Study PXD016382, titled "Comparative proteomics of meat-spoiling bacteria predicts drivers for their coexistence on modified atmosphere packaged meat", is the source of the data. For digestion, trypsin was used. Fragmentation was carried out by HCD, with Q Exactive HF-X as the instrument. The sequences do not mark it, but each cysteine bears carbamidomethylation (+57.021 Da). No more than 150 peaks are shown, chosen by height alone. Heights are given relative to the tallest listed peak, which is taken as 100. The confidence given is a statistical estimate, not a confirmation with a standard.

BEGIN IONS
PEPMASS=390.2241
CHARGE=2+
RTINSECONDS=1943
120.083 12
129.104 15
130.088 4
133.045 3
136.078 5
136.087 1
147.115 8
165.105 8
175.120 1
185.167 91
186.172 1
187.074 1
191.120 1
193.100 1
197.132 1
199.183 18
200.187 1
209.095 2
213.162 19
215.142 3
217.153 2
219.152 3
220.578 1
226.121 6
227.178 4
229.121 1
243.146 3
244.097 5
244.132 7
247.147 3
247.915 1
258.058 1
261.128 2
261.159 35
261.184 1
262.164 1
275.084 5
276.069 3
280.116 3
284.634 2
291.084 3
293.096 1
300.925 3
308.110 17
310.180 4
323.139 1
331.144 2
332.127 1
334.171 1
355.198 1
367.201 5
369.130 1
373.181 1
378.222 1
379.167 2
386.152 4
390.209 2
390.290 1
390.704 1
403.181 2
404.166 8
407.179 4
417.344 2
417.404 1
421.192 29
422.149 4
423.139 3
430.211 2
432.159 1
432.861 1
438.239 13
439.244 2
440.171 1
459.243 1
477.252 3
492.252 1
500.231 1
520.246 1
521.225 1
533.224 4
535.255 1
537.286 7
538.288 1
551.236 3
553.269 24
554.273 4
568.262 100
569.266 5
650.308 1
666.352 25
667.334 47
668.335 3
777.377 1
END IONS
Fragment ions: y(1) (147.12) | y(2) (310.18) | y(3) (367.20) | y(4) (438.24) | y(5) (553.27) | y(6) (666.35) | b(2) (227.18) | y(1)-18 (129.10) | y(1)-17 (130.09) | y(5)-18 (535.26) | a(2) (199.18) | imm. Y (136.08) | a(2) iso1 (200.19) | y(4) iso1 (439.24) | y(5) iso1 (554.27)
Likeliest peptide: ILDAGYK
Est. probability: 99%
Modified residues: none
Chemical formula: C36H58N8O11
Calculated monoisotopic mass: 778.4225 Da
Precursor mass error: +14.3 ppm
Stretches of unproven order: none